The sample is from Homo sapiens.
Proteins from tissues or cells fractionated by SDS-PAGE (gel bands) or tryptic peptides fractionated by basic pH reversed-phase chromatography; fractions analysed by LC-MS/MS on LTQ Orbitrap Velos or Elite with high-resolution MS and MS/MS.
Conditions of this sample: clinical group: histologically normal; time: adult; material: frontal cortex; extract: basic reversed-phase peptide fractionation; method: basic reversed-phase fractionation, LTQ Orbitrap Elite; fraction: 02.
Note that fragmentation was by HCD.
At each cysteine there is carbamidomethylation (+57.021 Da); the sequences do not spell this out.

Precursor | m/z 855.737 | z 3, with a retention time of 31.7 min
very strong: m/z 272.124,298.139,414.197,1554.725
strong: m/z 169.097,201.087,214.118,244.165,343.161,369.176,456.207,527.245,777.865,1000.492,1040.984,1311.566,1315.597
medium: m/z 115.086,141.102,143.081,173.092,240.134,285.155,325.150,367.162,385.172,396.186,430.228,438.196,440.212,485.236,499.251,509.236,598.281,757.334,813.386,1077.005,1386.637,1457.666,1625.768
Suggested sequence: AEAAAAPAESAAPAAGEEPSKEEGEPK
Conf.: secure
PTMs: none
Chemical formula: C107H169N29O44
Share of listed intensity explained: 86%
Organism: Homo sapiens
Precursor neutral mass: 2564.189 Da
Order not shown by the fragments: A1-E2, P7-A11, G16-E18, P19-E23, G24-E25, P26-K27
Peak annotations: [(115.086, "internal AA-28"), (141.102, "internal AP-28"), (143.081, "internal AA"), (169.097, "internal AP"), (173.092, "a2"), (201.087, "b2"), (214.118, "internal AAA"), (240.134, "internal AAP"), (244.165, "y2"), (272.124, "b3"), (285.155, "internal AAAA"), (298.139, "internal PAE"), (325.150, "b4-18"), (343.161, "b4"), (369.176, "internal APAE"), (385.172, "internal PAES"), (396.186, "b5-18"), (414.197, "b5"), (430.228, "y4"), (456.207, "internal PAESA"), (485.236, "b6"), (527.245, "internal PAESAA"), (777.865, "y15^2"), (813.386, "y16^2"), (1000.492, "y9"), (1040.984, "y21^2"), (1315.597, "y12"), (1386.637, "y13"), (1457.666, "y14"), (1554.725, "y15"), (1625.768, "y16")]